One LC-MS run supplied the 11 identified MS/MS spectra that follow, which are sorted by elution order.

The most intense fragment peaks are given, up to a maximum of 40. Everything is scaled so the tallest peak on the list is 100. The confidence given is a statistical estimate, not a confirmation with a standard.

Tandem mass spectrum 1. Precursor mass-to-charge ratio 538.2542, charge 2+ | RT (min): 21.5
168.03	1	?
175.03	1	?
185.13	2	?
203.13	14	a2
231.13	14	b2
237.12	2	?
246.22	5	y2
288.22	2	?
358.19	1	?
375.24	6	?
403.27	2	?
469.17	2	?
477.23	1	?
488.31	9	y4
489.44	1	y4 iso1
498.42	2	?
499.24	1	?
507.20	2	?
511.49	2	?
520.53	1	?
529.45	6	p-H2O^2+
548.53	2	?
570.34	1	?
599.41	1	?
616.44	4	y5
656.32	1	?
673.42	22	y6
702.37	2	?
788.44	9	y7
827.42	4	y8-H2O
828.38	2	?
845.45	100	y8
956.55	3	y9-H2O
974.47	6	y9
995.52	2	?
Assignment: TEGDGQLEAR (almost certain, 99%)
Measured neutral mass: 1074.494 Da

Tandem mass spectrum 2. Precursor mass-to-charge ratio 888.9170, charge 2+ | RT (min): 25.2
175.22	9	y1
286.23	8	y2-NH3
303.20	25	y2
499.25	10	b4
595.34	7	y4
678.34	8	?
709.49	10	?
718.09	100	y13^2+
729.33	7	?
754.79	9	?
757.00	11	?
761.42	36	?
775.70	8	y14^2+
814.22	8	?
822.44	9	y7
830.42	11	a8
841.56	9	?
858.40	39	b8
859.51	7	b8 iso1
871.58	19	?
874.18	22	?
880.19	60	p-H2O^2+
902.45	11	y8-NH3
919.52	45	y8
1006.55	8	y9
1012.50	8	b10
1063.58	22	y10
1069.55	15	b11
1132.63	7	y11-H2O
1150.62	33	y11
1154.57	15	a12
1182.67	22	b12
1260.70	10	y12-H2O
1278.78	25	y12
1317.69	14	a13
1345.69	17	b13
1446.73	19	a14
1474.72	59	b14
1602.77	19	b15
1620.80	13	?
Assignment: [+42.0106]-ANDRQSGSPGGLYEQR (almost certain, 99%)
Measured neutral mass: 1775.819 Da

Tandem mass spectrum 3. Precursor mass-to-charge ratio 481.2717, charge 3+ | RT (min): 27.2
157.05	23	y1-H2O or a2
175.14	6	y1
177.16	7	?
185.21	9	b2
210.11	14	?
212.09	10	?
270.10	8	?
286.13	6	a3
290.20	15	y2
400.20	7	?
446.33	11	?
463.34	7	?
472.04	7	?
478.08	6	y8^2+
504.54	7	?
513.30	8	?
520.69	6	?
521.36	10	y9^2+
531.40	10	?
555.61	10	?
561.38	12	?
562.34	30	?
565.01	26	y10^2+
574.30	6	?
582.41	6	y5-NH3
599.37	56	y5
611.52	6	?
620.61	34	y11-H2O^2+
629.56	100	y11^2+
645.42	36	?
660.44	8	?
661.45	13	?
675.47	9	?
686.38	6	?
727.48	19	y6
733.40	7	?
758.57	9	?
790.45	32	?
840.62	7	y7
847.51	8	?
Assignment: AIESSNLKPVIDR (almost certain, 99%)
Measured neutral mass: 1440.793 Da

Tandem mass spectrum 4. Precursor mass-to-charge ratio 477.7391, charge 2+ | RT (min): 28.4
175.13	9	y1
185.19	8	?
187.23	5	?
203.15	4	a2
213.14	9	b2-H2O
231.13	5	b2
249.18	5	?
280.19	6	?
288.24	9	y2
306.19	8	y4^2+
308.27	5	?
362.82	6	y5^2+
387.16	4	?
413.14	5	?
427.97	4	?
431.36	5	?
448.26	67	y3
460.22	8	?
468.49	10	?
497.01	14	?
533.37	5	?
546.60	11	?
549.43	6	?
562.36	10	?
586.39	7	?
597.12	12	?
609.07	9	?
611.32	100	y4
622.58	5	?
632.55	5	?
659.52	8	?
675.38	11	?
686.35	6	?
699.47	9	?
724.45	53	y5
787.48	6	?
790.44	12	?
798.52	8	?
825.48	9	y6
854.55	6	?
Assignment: ETLYC[+57.0215]IR (almost certain, 99%)
Measured neutral mass: 953.464 Da

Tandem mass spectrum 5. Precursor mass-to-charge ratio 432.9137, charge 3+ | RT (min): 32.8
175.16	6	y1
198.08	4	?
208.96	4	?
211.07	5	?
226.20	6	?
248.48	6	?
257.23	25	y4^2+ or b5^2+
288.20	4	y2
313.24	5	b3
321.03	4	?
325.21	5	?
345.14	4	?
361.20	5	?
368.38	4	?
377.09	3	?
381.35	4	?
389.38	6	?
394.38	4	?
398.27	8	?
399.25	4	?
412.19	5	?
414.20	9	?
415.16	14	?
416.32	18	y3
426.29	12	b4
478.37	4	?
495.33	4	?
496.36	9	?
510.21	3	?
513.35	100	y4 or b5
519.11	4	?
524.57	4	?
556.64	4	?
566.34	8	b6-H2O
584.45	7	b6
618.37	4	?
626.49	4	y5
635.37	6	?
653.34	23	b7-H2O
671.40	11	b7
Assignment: TPNISASIPQLR (almost certain, 99%)
Measured neutral mass: 1295.719 Da

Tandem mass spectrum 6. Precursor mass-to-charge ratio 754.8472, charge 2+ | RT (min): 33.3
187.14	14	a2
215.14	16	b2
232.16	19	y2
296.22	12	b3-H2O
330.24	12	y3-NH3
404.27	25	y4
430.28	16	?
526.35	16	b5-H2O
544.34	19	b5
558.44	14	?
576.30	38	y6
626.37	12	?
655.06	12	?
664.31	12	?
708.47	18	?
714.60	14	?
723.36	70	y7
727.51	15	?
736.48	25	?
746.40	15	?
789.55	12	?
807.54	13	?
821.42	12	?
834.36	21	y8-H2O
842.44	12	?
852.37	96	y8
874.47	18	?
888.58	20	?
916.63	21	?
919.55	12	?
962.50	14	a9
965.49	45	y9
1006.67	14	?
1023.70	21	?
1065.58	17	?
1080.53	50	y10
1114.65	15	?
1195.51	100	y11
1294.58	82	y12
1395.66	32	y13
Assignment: ITVDDIEFGDGDGR (almost certain, 99%)
Measured neutral mass: 1507.680 Da

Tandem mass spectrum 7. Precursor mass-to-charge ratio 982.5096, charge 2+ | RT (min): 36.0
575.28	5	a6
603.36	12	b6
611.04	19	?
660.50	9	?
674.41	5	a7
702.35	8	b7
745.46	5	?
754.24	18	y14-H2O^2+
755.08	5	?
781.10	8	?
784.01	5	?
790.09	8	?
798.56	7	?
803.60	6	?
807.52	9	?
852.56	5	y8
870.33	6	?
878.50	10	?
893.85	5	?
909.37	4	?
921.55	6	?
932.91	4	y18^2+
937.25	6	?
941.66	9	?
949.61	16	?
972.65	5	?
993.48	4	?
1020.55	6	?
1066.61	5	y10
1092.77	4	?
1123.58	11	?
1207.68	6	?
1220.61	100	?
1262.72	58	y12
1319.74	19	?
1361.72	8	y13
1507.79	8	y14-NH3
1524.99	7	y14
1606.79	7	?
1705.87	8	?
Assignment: VPGGEYVPVTLAGTVGEYR (highly likely, 90%)
Measured neutral mass: 1963.005 Da

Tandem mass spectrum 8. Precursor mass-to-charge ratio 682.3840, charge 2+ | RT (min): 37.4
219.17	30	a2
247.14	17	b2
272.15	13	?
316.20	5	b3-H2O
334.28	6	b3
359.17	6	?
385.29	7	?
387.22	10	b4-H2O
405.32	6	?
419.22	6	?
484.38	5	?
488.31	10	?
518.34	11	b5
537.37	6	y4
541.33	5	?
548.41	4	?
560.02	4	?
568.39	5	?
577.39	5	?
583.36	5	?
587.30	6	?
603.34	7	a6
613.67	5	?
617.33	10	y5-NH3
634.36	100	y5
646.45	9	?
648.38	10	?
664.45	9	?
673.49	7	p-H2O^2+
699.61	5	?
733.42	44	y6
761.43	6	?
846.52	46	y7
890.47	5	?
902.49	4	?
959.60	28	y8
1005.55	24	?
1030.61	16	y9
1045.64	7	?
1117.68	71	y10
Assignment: FVSALIVPNFEK (almost certain, 99%)
Measured neutral mass: 1362.753 Da

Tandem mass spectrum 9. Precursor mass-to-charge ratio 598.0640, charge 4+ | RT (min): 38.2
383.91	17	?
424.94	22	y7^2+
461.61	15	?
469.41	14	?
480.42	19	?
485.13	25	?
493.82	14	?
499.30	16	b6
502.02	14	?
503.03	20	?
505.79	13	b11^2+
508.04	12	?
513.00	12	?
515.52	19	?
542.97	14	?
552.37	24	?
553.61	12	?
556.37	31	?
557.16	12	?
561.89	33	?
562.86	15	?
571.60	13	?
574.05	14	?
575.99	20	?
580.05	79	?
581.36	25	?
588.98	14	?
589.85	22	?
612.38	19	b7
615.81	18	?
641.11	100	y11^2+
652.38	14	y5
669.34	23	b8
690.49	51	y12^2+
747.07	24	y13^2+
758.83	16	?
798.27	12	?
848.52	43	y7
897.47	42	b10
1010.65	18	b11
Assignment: LGGAEAIGPMLVGMDEPVHVLQR (highly likely, 90%)
Measured neutral mass: 2388.227 Da

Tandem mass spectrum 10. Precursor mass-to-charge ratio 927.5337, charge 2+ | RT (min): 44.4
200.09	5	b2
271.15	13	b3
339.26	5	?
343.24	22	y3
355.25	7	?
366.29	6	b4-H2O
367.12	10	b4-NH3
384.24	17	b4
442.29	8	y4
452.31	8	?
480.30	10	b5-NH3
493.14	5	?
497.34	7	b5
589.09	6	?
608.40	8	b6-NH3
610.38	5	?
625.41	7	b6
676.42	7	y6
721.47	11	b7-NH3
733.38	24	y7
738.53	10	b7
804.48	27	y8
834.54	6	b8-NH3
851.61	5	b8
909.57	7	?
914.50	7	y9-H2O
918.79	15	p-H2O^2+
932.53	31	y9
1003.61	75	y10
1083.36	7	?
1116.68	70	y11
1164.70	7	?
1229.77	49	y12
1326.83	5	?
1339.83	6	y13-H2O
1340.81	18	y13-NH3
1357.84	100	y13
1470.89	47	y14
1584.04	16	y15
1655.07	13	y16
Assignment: QAALIQLLAQAGSFVPAR (almost certain, 99%)
Measured neutral mass: 1853.053 Da

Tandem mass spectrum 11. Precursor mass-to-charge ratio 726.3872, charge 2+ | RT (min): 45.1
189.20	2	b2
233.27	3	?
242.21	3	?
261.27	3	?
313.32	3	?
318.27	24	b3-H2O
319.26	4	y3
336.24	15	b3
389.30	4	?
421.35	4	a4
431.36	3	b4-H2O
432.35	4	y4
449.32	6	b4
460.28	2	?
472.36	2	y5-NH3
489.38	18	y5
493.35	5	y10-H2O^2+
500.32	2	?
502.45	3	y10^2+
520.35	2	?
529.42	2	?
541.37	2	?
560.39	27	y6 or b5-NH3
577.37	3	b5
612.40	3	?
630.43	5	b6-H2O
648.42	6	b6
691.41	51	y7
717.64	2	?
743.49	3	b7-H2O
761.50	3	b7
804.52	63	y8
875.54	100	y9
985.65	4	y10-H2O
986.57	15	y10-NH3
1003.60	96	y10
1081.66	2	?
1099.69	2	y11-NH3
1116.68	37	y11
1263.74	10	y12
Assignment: TSFLQALMAGLGSR (almost certain, 99%)
Measured neutral mass: 1450.760 Da

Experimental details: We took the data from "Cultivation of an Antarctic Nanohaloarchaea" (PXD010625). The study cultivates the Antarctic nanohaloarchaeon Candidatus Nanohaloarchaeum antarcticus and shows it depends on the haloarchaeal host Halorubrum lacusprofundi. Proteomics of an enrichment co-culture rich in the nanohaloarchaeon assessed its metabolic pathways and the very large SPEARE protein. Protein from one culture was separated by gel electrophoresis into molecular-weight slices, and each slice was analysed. Conditions of this sample: run type: fraction series; organism: Candidatus Nanohaloarchaeum antarcticus with Halorubrum lacusprofundi (enrichment co-culture); material: cells (whole cell protein extract); extract: SDS-PAGE gel slice, in-gel trypsin digest; fraction: gel slice 95-175 kDa. The sample was digested using trypsin. Source instrument: Orbitrap Fusion Lumos. The fragment scans are low resolution (about ±0.5 m/z).